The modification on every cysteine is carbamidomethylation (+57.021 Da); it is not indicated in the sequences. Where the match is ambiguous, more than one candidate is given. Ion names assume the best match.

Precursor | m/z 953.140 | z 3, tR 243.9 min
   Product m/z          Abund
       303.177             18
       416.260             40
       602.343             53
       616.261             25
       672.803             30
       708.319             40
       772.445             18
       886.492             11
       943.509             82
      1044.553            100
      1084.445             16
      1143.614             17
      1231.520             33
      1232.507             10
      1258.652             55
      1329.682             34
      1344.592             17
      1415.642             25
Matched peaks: 303.177 y2 +QR, 416.260 y3 +L, 602.343 y4 +W, 772.445 y6 +GL, 886.492 y7 +N, 943.509 y8 +G, 1044.553 y9 +T, 1143.614 y10 +V, 1258.652 y11 +D, 1329.682 y12 +A, 1084.445 b11, 1231.520 b12 +F, 616.261 b12++, 1344.592 b13 +L, 672.803 b13++, 1415.642 b14 +A, 708.319 b14++
Candidate: GANSNMHATEAFLALADVTGNGLWLQR
Posterior probability: 0.99
Close rivals: none found
Modifications: none
Molecular formula: C124H193N37O39S
Matched intensity: 98%
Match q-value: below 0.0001
Protein match: Aldose-ketose isomerase (yihS, Q88P39)
Taxon: Pseudomonas putida
Order not shown by the fragments: G1-A11, G22-L23, Q26-R27

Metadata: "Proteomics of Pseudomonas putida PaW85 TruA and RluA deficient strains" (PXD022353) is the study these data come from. The sample was taken from Pseudomonas putida KT2440. Conditions of this sample: strain: PaW85 (KT2440 isogenic); material: whole cells; genotype: wild type; medium: M9 glucose + casamino acids; time: mid-log phase. The digesting enzyme was trypsin. Instrument for these spectra: LTQ Orbitrap XL.